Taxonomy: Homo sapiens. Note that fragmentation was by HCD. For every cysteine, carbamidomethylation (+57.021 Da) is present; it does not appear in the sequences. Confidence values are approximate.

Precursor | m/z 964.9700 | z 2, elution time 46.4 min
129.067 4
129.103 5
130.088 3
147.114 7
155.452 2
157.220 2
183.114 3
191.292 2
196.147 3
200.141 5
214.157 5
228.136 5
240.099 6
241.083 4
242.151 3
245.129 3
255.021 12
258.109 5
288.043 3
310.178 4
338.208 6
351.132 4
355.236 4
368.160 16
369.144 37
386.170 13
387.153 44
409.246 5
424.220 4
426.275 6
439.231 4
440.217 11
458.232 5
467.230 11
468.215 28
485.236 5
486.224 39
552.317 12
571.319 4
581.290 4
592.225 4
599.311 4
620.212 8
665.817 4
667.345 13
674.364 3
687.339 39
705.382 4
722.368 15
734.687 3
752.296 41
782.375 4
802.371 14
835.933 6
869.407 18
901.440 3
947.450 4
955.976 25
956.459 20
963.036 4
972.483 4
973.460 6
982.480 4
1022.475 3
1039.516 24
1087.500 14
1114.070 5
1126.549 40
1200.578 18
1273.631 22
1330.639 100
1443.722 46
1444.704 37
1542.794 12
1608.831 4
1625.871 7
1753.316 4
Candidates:
1) EQQ(deam)VIGFSGLSDDKNYK - 0.70
2) EQ(deam)QVIGFSGLSDDKNYK - 0.25
The site of the modification is ambiguous.
Organism: Homo sapiens
Measured neutral mass: 1927.925 Da
Annotation under the best match:
129.103,y1-H2O
130.088,y1-NH3
147.114,y1
240.099,b2-H2O
241.083,b2-NH3
258.109,b2
310.178,y2
369.144,b3-H2O
387.153,b3
424.220,y3
468.215,b4-H2O
486.224,b4
552.317,y4
581.290,b5-H2O
599.311,b5
665.817,y12^2
667.345,y5
722.368,y13^2
782.375,y6
869.407,y7
947.450,b9
955.976,precursor-H2O^2
956.459,precursor-NH3^2
982.480,y8
1022.475,y9-NH3
1039.516,y9
1126.549,y10
1273.631,y11
1330.639,y12
1443.722,y13
1542.794,y14